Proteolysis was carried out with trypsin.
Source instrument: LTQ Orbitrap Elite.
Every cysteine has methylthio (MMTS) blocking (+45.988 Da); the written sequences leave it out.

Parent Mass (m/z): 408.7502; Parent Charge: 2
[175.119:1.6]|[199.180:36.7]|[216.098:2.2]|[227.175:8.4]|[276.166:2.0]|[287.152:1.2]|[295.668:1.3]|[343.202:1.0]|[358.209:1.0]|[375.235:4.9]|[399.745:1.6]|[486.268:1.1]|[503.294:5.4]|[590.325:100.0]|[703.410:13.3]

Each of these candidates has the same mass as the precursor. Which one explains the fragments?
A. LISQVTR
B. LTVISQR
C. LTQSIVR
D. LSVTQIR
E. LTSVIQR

A, i.e. LISQVTR.

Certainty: 0.99
Peaks accounted for:
175.119 y1
276.166 y2
375.235 y3
503.294 y4
590.325 y5
295.668 y5++
703.410 y6
227.175 b2
358.209 y3-NH3
486.268 y4-NH3
287.152 y5-NH3++
343.202 y6-H2O++
199.180 a2
399.745 parent-H2O++
216.098 internal SQ